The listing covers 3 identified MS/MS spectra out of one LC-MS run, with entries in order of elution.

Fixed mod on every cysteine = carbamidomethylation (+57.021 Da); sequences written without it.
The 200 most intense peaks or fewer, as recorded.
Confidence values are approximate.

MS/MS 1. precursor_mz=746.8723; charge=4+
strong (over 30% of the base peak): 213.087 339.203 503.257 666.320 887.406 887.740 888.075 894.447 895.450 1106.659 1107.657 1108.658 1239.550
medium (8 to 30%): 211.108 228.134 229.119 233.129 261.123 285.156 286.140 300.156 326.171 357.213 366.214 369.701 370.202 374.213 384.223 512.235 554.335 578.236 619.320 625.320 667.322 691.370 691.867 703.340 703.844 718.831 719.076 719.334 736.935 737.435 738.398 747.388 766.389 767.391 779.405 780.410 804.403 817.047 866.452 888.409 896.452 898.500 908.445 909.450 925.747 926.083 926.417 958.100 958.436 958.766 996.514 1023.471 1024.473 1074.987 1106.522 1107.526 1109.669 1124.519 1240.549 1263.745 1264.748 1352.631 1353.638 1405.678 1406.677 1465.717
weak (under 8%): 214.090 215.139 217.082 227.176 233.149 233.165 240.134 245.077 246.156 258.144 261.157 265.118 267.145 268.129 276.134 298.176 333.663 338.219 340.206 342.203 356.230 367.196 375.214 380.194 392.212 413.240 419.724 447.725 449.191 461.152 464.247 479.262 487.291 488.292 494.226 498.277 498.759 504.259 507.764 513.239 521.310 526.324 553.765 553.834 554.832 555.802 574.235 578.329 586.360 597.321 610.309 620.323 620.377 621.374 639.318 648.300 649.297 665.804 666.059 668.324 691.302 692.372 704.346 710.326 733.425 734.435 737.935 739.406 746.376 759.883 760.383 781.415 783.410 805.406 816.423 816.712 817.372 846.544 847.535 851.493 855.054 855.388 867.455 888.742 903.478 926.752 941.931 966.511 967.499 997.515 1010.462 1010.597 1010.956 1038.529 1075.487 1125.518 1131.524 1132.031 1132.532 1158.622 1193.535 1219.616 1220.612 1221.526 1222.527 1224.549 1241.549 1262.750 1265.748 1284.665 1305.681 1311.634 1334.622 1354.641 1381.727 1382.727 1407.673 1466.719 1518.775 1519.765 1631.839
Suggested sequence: AIRDYFQPDIGEILIDTDEIYEQAR with an M+1 precursor
Confidence: confident
Next best: none
Modified residues: none
From protein: Ribonuclease E (cafA2, Q0K8K8)
Order not fixed by the main ion series: A1-Y5, P8-D9, G11-E12, A24-R25
Fragment matches: y2 = 246.156 | y3 = 374.213 | y4 = 503.257 | y5 = 666.320 | y5++ = 333.663 | y6 = 779.405 | y7 = 908.445 | y8 = 1023.471 | y9 = 1124.519 | y10 = 1239.550 | y11 = 1352.631 | y12 = 1465.717 | b5 = 619.320 | b6 = 766.389 | b7 = 894.447 | b7++ = 447.725 | b9 = 1106.522 | b9++ = 553.765 | b10 = 1219.616 | b10++ = 610.309 | b12 = 1405.678 | b12++ = 703.340 | b13++ = 759.883 | b14 = 1631.839 | b14++ = 816.423 | y11-H2O = 1334.622 | a6 = 738.398 | a7 = 866.452 | internal DIG = 286.140 | internal IGE = 300.156 | internal PDI = 326.171 | internal LID = 342.203 | internal IGEI = 413.240 | internal DTDE = 461.152 | internal PDIGE = 512.235 | internal PDIGEI = 625.320 | y3 isotope = 375.214 | y4 isotope = 504.259 | internal PDIGE isotope = 513.239 | b5 isotope = 620.323 | y5 isotope = 667.322 | y5 2nd isotope = 668.324 | b12++ isotope = 703.844 | b12++ 2nd isotope = 704.346 | a6 isotope = 739.406 | b13++ isotope = 760.383 | b6 isotope = 767.391 | y6 isotope = 780.410 | y6 2nd isotope = 781.415 | a7 isotope = 867.455 | b7 isotope = 895.450 | b7 2nd isotope = 896.452 | y7 isotope = 909.450 | y8 isotope = 1024.473 | b9 isotope = 1107.526 | y9 isotope = 1125.518 | b10 isotope = 1220.612 | y10 isotope = 1240.549 | y10 2nd isotope = 1241.549 | y11 isotope = 1353.638 | y11 2nd isotope = 1354.641 | b12 isotope = 1406.677 | b12 2nd isotope = 1407.673 | y12 isotope = 1466.719

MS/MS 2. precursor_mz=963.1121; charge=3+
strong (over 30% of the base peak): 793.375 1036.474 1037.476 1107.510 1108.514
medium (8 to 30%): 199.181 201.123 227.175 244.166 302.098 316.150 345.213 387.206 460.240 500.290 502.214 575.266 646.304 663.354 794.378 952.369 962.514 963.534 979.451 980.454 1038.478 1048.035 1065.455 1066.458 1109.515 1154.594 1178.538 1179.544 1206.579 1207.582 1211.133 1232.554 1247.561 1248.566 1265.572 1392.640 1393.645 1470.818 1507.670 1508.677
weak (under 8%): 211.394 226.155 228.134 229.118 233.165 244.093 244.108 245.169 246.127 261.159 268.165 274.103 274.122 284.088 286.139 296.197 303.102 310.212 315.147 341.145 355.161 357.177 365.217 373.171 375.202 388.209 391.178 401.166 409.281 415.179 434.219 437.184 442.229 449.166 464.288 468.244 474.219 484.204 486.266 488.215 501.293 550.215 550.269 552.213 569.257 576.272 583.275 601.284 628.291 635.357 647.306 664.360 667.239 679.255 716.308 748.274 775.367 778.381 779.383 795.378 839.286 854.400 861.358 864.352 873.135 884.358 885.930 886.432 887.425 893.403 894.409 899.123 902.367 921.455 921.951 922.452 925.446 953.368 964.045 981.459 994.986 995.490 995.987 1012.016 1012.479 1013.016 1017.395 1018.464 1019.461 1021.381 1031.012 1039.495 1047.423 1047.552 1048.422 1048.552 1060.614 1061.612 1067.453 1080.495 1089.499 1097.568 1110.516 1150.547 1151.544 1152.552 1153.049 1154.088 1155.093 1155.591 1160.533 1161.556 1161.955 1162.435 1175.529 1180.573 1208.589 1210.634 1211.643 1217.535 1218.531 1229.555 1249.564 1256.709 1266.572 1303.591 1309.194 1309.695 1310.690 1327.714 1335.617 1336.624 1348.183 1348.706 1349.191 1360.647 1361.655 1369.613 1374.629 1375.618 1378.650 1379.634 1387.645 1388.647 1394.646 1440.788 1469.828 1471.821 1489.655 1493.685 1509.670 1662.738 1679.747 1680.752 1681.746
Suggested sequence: LICLYDDN[Deamidated]GISIDGEVAGWFADDTPK with an M+2 precursor
Confidence: fairly confident
Next best: none
Modified residues: deamidation on N8
Order not fixed by the main ion series: N8-G9, P25-K26
Fragment matches: y2 = 244.166 | y3 = 345.213 | y4 = 460.240 | y5 = 575.266 | y6 = 646.304 | y7 = 793.375 | y8 = 979.451 | y9 = 1036.474 | y10 = 1107.510 | y11 = 1206.579 | y12 = 1335.617 | y13 = 1392.640 | y14 = 1507.670 | y16++ = 854.400 | b2 = 227.175 | b3 = 387.206 | b4 = 500.290 | b5 = 663.354 | b6 = 778.381 | b7 = 893.403 | b9 = 1065.455 | b10 = 1178.538 | b11 = 1265.572 | b12 = 1378.650 | b13 = 1493.685 | b15 = 1679.747 | y2-H2O = 226.155 | y4-H2O = 442.229 | y6-H2O = 628.291 | y7-H2O = 775.367 | y9-H2O = 1018.464 | y10-H2O = 1089.499 | y13-H2O = 1374.629 | y14-H2O = 1489.655 | b10-H2O = 1160.533 | b11-H2O = 1247.561 | b12-H2O = 1360.647 | a2 = 199.181 | a5 = 635.357 | a10 = 1150.547 | internal IS = 201.123 | internal VAG = 228.134 | internal ID = 229.118 | internal GW = 244.108 | internal IC-CO = 246.127 | internal IC = 274.122 | internal DGE-H2O = 284.088 | internal N[Deamidated]GI = 286.139 | internal DGE = 302.098 | internal AGW = 315.147 | internal SID = 316.150 | internal GEVA = 357.177 | internal N[Deamidated]GIS = 373.171 | internal GWF = 391.178 | internal DN[Deamidated]GI = 401.166 | internal CLY = 437.184 | internal FADD = 449.166 | internal ICLY = 550.269 | internal CLYD = 552.213 | y2 isotope = 245.169 | internal DGE isotope = 303.102 | b3 isotope = 388.209 | b4 isotope = 501.293 | y5 isotope = 576.272 | y6 isotope = 647.306 | b5 isotope = 664.360 | b6 isotope = 779.383 | y7 isotope = 794.378 | y7 2nd isotope = 795.378 | b7 isotope = 894.409 | y8 isotope = 980.454 | y8 2nd isotope = 981.459 | y9-H2O isotope = 1019.461 | y9 isotope = 1037.476 | y9 2nd isotope = 1038.478 | b9 isotope = 1066.458 | b9 2nd isotope = 1067.453 | y10 isotope = 1108.514 | y10 2nd isotope = 1109.515 | y10 3rd isotope = 1110.516 | a10 isotope = 1151.544 | a10 2nd isotope = 1152.552 | b10 isotope = 1179.544 | y11 isotope = 1207.582 | y11 2nd isotope = 1208.589 | b11-H2O isotope = 1248.566 | b11-H2O 2nd isotope = 1249.564 | b11 isotope = 1266.572 | y12 isotope = 1336.624 | b12-H2O isotope = 1361.655 | y13 isotope = 1393.645 | y13 2nd isotope = 1394.646 | y14 isotope = 1508.677 | y14 2nd isotope = 1509.670 | b15 isotope = 1680.752 | b15 2nd isotope = 1681.746

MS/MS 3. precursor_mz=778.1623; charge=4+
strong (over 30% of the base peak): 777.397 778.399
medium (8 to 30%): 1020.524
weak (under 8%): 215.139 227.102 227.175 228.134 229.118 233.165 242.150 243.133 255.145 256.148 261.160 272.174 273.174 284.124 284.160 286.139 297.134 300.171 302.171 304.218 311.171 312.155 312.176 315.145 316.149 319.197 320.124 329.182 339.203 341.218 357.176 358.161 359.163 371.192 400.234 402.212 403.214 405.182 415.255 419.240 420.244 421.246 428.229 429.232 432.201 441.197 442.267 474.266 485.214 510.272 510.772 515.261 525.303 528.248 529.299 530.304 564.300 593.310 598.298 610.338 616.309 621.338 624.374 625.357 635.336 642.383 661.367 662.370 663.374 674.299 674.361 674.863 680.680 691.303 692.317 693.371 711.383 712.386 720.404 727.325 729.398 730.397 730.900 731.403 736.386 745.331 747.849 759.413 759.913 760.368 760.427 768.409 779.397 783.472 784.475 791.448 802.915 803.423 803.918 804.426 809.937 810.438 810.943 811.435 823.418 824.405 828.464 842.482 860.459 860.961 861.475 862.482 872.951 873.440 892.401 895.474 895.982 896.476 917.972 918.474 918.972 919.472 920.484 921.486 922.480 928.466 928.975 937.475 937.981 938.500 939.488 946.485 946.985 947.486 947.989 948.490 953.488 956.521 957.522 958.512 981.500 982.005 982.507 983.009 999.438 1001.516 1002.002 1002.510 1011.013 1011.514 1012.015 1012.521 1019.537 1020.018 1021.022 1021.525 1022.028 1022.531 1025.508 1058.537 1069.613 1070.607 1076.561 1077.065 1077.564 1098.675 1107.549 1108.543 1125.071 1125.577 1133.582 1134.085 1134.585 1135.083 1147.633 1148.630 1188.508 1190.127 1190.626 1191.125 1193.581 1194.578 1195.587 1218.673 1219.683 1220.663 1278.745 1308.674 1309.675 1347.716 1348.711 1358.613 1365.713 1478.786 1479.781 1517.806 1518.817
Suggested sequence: GAWLSTLLNIFGDTTGLEAKPVSTAGSTTAK with an M+2 precursor
Confidence: confident
Next best: none
Modified residues: none
Order not fixed by the main ion series: G1-W3, G16-L17, G26-S27, T29-K31
Fragment matches: y3 = 319.197 | y4 = 420.244 | y6 = 564.300 | y7 = 635.336 | y8 = 736.386 | y9 = 823.418 | y10 = 922.480 | y11 = 1019.537 | y11++ = 510.272 | y12 = 1147.633 | y13 = 1218.673 | y14 = 1347.716 | y14++ = 674.361 | y16 = 1517.806 | y16++ = 759.413 | y17++ = 809.937 | y18++ = 860.459 | y19++ = 917.972 | y20++ = 946.485 | y21++ = 1020.018 | y22++ = 1076.561 | y23++ = 1133.582 | y24++ = 1190.127 | b3 = 315.145 | b4 = 428.229 | b5 = 515.261 | b6 = 616.309 | b7 = 729.398 | b8 = 842.482 | b9 = 956.521 | b10 = 1069.613 | y3-NH3 = 302.171 | y11-NH3 = 1002.510 | y20-H2O++ = 937.475 | y21-H2O++ = 1011.013 | y23-NH3++ = 1125.071 | b3-H2O = 297.134 | b6-H2O = 598.298 | b7-H2O = 711.383 | b9-NH3 = 939.488 | a4 = 400.234 | internal TL = 215.139 | internal LL = 227.175 | internal LN = 228.134 | internal IF-CO = 233.165 | internal LE = 243.133 | internal IF = 261.160 | internal WL-CO = 272.174 | internal PVS = 284.160 | internal WL = 300.171 | internal EAK-H2O = 311.171 | internal FGD = 320.124 | internal EAK = 329.182 | internal LLN = 341.218 | internal GLEA = 371.192 | internal LSTL = 415.255 | internal TLLN = 442.267 | internal EAK-H2O isotope = 312.176 | b3 isotope = 316.149 | y4 isotope = 421.246 | b4 isotope = 429.232 | y11++ isotope = 510.772 | y14++ isotope = 674.863 | b7-H2O isotope = 712.386 | b7 isotope = 730.397 | b7 2nd isotope = 731.403 | y16++ isotope = 759.913 | y17++ isotope = 810.438 | y17++ 2nd isotope = 810.943 | y18++ isotope = 860.961 | y19++ isotope = 918.474 | y19++ 2nd isotope = 918.972 | y19++ 3rd isotope = 919.472 | y20-H2O++ isotope = 937.981 | y20++ isotope = 946.985 | y20++ 2nd isotope = 947.486 | y20++ 3rd isotope = 947.989 | b9 isotope = 957.522 | y21-H2O++ isotope = 1011.514 | y21-H2O++ 2nd isotope = 1012.015 | y21-H2O++ 3rd isotope = 1012.521 | y21++ isotope = 1020.524 | y21++ 2nd isotope = 1021.022 | y21++ 3rd isotope = 1021.525 | b10 isotope = 1070.607 | y22++ isotope = 1077.065 | y22++ 2nd isotope = 1077.564 | y23-NH3++ isotope = 1125.577 | y23++ isotope = 1134.085 | y23++ 2nd isotope = 1134.585 | y23++ 3rd isotope = 1135.083 | y12 isotope = 1148.630 | y24++ isotope = 1190.626 | y24++ 2nd isotope = 1191.125 | y13 isotope = 1219.683 | y14 isotope = 1348.711 | y16 isotope = 1518.817

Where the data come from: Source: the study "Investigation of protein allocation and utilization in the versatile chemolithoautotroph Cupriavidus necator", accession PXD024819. The sample derives from Cupriavidus necator H16. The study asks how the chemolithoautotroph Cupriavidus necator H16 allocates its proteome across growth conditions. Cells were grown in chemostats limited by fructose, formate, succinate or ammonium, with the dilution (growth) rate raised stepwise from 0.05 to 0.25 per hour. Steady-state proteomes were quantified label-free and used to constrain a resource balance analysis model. Recorded for this sample: strain: H16 (DSM 428); genome: GCA_000009285.2; material: whole cells; setting: chemostat steady state; medium: minimal medium, ammonium limitation (fructose carbon source); dilution rate: 0.20 per hour. Protein cleavage by trypsin. MS instrument: Q Exactive HF | fragmentation: HCD.